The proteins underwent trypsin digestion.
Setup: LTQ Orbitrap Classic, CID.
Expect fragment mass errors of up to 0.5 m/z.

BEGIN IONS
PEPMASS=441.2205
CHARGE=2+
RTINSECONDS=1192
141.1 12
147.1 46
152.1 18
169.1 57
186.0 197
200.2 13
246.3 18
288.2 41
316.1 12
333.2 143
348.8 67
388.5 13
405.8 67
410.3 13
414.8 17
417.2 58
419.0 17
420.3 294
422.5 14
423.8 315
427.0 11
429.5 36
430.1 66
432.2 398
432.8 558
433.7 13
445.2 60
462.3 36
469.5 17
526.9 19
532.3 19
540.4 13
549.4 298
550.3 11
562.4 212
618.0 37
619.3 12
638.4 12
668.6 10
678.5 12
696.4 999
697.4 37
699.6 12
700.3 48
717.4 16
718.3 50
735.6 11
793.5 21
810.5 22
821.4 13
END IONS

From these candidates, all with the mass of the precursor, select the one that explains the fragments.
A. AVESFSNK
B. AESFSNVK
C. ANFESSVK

Choose C, ANFESSVK.

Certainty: almost certain, 99%
Identified fragments: 147.1 y1 +K; 420.3 y4 +SSV; 549.4 y5 +E; 696.4 y6 +F; 348.8 y6(2+); 810.5 y7 +N; 405.8 y7(2+); 186.0 b2 +AN; 462.3 b4 +FE; 793.5 y7-NH3; 169.1 b2-NH3; 445.2 b4-NH3; 718.3 b7-NH3; 333.2 b3 or y3; 432.2 precursor-H2O(2+); 550.3 y5 M+1; 697.4 y6 M+1